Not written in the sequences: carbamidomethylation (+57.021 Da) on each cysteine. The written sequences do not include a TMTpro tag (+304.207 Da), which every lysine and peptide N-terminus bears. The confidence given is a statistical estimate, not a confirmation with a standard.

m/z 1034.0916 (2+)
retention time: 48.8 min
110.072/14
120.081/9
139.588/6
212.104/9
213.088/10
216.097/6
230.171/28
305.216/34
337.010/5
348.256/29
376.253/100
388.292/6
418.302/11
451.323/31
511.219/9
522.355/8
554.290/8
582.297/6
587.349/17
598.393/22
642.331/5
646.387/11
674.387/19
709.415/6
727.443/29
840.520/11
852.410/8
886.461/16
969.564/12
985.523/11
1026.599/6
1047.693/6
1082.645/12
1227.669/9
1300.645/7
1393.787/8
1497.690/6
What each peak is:
m/z 451.323: y1
m/z 598.393: y2
m/z 727.443: y3
m/z 840.520: y4
m/z 969.564: y5
m/z 1082.645: y6
m/z 1393.787: y9
m/z 376.253: b1
m/z 587.349: b3
m/z 674.387: b4
m/z 886.461: b6
m/z 985.523: b7
m/z 1227.669: b9
m/z 709.415: y3-H2O
m/z 348.256: a1
m/z 646.387: a4
m/z 212.104: internal PN
m/z 213.088: internal PD
m/z 511.219: internal PNSPD
m/z 120.081: Imm-F
m/z 305.216: whole tag
Peptide matches:
* APNSPDVLEIEFK - 99%
Elemental formula: C82[13C]14H153N17[15N]4O28; Share of listed intensity explained: 75%; Bond coverage: 10 of 12; From protein: Argininosuccinate synthase (Ass1, P16460); Residues: 216-228; Organism: Mus musculus

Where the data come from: In terms of species, the sample is from Mus musculus. Experimental condition: material: medial prefrontal cortex. Proteolysis: trypsin. The instrument in this experiment was Orbitrap Fusion Lumos.